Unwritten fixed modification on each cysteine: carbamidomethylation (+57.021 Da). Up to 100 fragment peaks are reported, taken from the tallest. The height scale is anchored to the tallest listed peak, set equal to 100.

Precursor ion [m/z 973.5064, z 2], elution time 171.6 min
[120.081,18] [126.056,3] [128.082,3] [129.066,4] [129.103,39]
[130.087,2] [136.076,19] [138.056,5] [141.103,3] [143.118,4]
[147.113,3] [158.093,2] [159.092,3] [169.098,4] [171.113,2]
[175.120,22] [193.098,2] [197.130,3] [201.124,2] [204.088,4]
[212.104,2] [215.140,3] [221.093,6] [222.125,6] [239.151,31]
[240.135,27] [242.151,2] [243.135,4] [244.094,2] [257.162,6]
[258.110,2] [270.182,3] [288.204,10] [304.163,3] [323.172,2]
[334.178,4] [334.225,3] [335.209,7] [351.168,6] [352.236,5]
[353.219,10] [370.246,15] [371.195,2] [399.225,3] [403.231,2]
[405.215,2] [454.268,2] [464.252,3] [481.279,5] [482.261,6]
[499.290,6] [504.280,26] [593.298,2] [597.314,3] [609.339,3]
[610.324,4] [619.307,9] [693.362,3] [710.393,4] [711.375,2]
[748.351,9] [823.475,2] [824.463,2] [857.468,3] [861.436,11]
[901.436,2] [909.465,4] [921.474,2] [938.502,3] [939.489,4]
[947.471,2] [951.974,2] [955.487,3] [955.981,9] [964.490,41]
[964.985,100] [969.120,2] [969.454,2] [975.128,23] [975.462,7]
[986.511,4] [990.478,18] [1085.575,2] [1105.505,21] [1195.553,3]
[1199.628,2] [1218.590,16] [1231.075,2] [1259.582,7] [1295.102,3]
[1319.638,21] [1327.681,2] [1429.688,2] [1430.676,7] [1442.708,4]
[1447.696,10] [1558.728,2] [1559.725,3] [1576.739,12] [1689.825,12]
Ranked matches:
#1 QKLEQTLDELEDSLER (99%)
Modifications: none
Chemical formula: C81H136N22O33
Precursor mass error: +17.6 ppm
Matched intensity: 65%
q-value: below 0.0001
Observed mass: 1944.998 Da
Interpreted peaks: 964.99 (precursor-NH3²⁺); 964.49 (precursor-H2O²⁺); 239.15 (b2-H2O); 240.14 (b2-NH3); 504.28 (y4); 175.12 (y1); 1105.51 (y9); 1319.64 (y11); 990.48 (y8); 1218.59 (y10); 370.25 (b3); 1576.74 (y13); 1689.83 (y14); 861.44 (y7); 1447.70 (y12); 353.22 (b3-NH3); 619.31 (y5); 748.35 (y6); 1430.68 (y12-NH3); 257.16 (b2); 482.26 (b4-NH3); 499.29 (b4); 481.28 (b4-H2O); 352.24 (b3-H2O); 909.47 (y15²⁺); 710.39 (b6-H2O); 610.32 (b5-NH3); 1442.71 (b12); 243.14 (internal-LE); 939.49 (b8-NH3); 609.34 (b5-H2O); 215.14 (internal-TL); 304.16 (y2); 938.50 (b8-H2O); 197.13 (internal-TL-H2O); 1559.73 (y13-NH3); 711.38 (b6-NH3); 1429.69 (y12-H2O); 1327.68 (b11); 1558.73 (y13-H2O); 158.09 (y1-NH3); 258.11 (internal-EQ); 201.12 (internal-SL); 371.20 (internal-LEQ); 823.48 (b7-H2O)

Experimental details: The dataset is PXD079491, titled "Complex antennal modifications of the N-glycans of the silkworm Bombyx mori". Species of origin: Bombyx mori. Silkworm proteins, HILIC-enriched and trypsin-digested in solution (or gel bands in-gel digested), run on an Ultimate 3000 nano-HPLC with PepMap precolumn and a Q Exactive HF by LC-MS/MS. Sample conditions: extract: HILIC glycopeptide enrichment, trypsin in-solution digest. Enzymatic digestion was performed using trypsin. The measurements used Q Exactive HF as the mass spectrometer and HCD for fragmentation.